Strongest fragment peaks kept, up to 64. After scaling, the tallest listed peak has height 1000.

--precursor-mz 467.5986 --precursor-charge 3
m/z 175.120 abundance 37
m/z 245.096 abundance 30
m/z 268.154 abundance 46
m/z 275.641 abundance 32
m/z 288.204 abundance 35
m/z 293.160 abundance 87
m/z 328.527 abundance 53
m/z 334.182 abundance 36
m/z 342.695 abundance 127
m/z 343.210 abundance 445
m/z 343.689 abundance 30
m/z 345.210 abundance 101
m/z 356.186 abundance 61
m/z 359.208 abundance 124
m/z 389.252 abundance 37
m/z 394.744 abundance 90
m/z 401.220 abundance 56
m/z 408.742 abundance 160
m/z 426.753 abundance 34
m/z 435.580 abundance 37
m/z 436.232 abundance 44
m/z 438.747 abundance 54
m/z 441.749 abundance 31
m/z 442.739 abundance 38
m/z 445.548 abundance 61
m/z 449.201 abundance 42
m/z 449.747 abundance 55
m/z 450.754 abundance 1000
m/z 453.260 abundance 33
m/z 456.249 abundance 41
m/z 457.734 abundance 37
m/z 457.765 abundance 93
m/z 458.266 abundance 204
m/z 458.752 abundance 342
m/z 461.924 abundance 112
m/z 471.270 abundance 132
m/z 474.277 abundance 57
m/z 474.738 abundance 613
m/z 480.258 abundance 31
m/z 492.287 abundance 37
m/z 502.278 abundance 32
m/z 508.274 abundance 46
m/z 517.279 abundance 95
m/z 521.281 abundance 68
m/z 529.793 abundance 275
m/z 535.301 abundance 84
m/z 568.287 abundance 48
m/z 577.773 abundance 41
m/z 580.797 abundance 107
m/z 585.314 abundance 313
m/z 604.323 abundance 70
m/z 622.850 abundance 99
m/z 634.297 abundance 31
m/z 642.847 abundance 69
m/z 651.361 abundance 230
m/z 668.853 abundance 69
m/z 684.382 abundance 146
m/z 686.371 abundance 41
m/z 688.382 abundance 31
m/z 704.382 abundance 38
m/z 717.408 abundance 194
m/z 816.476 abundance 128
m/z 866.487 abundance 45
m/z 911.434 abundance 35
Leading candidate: VGIQHS[-18.0106]LVNQPAR (high, 90%)
Modified residues: dehydration on S6 | Calculated mass: 1399.7684 Da | Precursor mass error: +3.9 ppm | Share of listed intensity explained: 45% | Cleavages seen: 10 of 12 | Protein match: Polymerase delta-interacting protein 3 (Poldip3, Q8BG81) | Taxon: Mus musculus | Order taken from the database: I3-Q4, P11-A12
Identified fragments: y_1 = 175.120, y_3 = 343.210, y_4 = 471.270, y_5 = 585.314, y_5++ = 293.160, y_6 = 684.382, y_6++ = 342.695, y_8 = 866.487, y_9++ = 502.278, y_11++ = 622.850, y_12++ = 651.361, b_5 = 535.301, b_5++ = 268.154, b_6 = 604.323, b_7 = 717.408, b_7++ = 359.208, b_8 = 816.476, b_8++ = 408.742, b_10++ = 529.793, y_4-H2O = 453.260, y_5-NH3 = 568.287, y_6-NH3++ = 334.182, y_12-NH3++ = 642.847, b_10-NH3++ = 521.281, precursor-NH3+++ = 461.924, internal GIQH = 436.232

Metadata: The sample comes from Mus musculus. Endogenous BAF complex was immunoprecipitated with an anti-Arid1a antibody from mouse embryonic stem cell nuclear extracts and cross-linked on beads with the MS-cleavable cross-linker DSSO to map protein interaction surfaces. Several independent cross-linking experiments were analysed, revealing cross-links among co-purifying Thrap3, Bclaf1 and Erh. Recorded for this sample: strain: mouse embryonic stem cells; material: nuclear extract; treatment: DSSO cross-linking; extract: anti-ARID1A immunoprecipitation, high-pH reversed-phase fractionated. The enzyme used for digestion was trypsin. MS instrument: Orbitrap Fusion Lumos | fragmentation: CID.